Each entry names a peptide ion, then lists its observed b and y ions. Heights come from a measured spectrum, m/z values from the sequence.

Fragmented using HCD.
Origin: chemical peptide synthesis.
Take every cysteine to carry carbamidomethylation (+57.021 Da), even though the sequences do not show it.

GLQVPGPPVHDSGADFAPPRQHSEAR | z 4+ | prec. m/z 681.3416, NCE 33
171.1128 = 202 b2
175.1190 = 95 y1
246.1561 = 99 y2
299.1714 = 444 b3
398.2398 = 49 b4
539.2811 = 52 y9^2
574.7996 = 29 y10^2
626.6261 = 30 y17^3
648.3338 = 171 y11^2
724.3508 = 544 y20^3
743.3579 = 188 y21^3
769.8766 = 22 y14^2
775.7088 = 999 y22^3
808.7316 = 86 y23^3
813.3926 = 97 y15^2
870.9061 = 103 y16^2
871.9285 = 52 b18^2
920.4548 = 20 b19^2
939.4355 = 112 y17^2
988.9697 = 35 y18^2
1037.4961 = 154 y19^2

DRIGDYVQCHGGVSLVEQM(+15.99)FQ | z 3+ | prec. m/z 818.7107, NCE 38
147.0764 = 999 y1
272.1353 = 59 b2
294.1448 = 363 y2
385.2194 = 27 b3
441.1802 = 36 y3
442.2408 = 29 b4
474.2327 = 40 b8^2
557.2678 = 332 b5
622.7775 = 206 b10^2
651.2882 = 292 b11^2
679.7990 = 589 b12^2
720.3311 = 154 b6
729.3331 = 427 b13^2
772.8492 = 448 b14^2
819.3995 = 194 b7
829.3912 = 127 b15^2
878.9254 = 115 b16^2
943.4467 = 77 b17^2
947.4581 = 163 b8
1007.4760 = 27 b18^2
1107.4888 = 119 b9
1244.5477 = 52 b10

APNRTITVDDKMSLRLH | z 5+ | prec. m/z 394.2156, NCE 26
156.0768 = 999 y1
169.0972 = 27 b2
269.1608 = 46 y2
295.5093 = 55 y7^3
313.1927 = 124 y5^2
333.8517 = 539 y8^3
372.1940 = 77 y9^3
378.7129 = 173 y6^2
405.2168 = 31 y10^3
425.2619 = 51 y3
438.8993 = 35 y11^3
439.2412 = 26 b4
442.7604 = 89 y7^2
477.2416 = 98 b13^3
500.2738 = 136 y8^2
538.3460 = 41 y4
542.2751 = 748 b10^2
557.7873 = 294 y9^2
562.3103 = 33 y14^3
600.3246 = 139 y15^3
607.3215 = 134 y10^2
625.3780 = 243 y5
657.8453 = 127 y11^2
756.4185 = 132 y6
1114.5674 = 31 y9

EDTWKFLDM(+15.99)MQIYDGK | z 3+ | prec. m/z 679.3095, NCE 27
147.1128 = 675 y1
204.1343 = 744 y2
245.0768 = 308 b2
319.1612 = 458 y3
482.2245 = 873 y4
595.3086 = 999 y5
723.3672 = 765 y6
752.8624 = 753 y12^2
807.3672 = 165 b6
845.9020 = 306 y13^2
854.4077 = 819 y7
896.4258 = 723 y14^2
920.4512 = 247 b7
1001.4431 = 193 y8
1035.4781 = 154 b8

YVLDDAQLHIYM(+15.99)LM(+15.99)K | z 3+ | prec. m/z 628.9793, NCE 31
147.1128 = 87 y1
263.1390 = 472 b2
294.1482 = 107 y2
407.2323 = 46 y3
484.2406 = 13 y7^2
540.7827 = 12 y8^2
554.2676 = 50 y4
604.8120 = 16 y9^2
640.3305 = 105 y10^2
666.3351 = 67 b11^2
697.8440 = 229 y11^2
717.3310 = 121 y5
755.3574 = 369 y12^2
811.8995 = 999 y13^2
830.4150 = 96 y6
861.4337 = 135 y14^2
967.4740 = 179 y7
1080.5580 = 89 y8

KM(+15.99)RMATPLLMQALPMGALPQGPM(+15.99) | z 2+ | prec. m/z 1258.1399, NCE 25
263.1060 = 72 y2
320.1275 = 136 y3
545.2388 = 999 y5
658.3229 = 79 y6
735.3640 = 74 b6
986.0242 = 65 b18^2
1014.4747 = 451 y10
1058.5850 = 76 b9
1098.5798 = 164 b20^2
1127.0906 = 136 b21^2
1189.6254 = 79 b10
1501.8052 = 256 b13
1971.0410 = 146 b18